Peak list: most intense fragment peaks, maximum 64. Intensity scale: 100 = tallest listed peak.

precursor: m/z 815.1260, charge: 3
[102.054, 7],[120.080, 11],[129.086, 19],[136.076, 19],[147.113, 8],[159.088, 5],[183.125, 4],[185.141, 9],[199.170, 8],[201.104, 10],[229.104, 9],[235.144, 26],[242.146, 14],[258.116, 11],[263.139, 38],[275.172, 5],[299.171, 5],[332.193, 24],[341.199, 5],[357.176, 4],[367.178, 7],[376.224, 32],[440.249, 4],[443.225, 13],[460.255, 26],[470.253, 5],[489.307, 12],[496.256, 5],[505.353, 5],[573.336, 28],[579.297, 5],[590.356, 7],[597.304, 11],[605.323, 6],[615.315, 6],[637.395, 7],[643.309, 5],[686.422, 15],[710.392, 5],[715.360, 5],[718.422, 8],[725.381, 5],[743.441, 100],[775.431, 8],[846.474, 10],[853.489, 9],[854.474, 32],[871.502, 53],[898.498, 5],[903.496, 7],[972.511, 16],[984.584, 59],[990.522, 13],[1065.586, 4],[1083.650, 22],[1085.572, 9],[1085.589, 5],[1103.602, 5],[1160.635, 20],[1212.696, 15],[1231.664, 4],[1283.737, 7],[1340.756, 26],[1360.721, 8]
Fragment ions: nothing assigned
Best candidate: no confident match
Neutral mass: 2442.356 Da

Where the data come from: The proteins were cleaved with trypsin.